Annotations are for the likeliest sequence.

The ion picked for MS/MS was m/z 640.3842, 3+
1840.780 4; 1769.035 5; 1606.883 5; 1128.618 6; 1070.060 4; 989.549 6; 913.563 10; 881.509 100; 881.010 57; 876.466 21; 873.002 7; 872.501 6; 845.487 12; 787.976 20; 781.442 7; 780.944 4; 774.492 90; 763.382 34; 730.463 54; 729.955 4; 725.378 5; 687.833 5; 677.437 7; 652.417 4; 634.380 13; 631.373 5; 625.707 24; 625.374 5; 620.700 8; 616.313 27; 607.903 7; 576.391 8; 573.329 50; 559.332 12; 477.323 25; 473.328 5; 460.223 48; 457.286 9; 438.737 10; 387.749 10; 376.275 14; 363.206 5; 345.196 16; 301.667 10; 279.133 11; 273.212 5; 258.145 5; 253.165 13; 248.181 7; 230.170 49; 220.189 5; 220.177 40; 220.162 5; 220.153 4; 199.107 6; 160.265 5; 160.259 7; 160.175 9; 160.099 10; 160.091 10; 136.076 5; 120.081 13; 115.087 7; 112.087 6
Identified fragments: 112.09 Imm-R-NH3, 120.08 Imm-F, 199.11 PT internal, 230.17 intact tag, 345.20 b1, 376.28 y1, 387.75 y5++, 457.29 y6-NH3++, 460.22 b2, 477.32 y2, 573.33 b8++, 576.39 y3, 616.31 b4, 634.38 parent-H2O+++, 652.42 y9++, 677.44 y4, 730.46 y11++, 763.38 b5, 774.49 y5, 787.98 y12++, 876.47 b6, 913.56 y6-NH3, 989.55 b7, 1128.62 b8-NH3
Rank 1: (tmt)-DDGVFILRPTVTK(tmt) (confidence 0.99)
Chemical formula: C82[13C]8H149N19[15N]2O24
Calculated mass: 1918.1293 Da
Matched intensity: 54%
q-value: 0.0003
Protein: Protein translocase subunit SecD (secD, A0A6P1ZJF9)
Residues: 83-95
Organism: Oceanidesulfovibrio marinus
Neutral mass: 1918.131 Da
Order taken from the database: G3-V4

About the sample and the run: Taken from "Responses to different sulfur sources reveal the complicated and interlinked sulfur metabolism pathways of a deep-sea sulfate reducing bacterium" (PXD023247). Species of origin: Oceanidesulfovibrio marinus. Conditions of this sample: run type: fraction series; strain: CS1; material: cells. enzyme=trypsin. Instrument: Q Exactive Plus (fragmentation by HCD).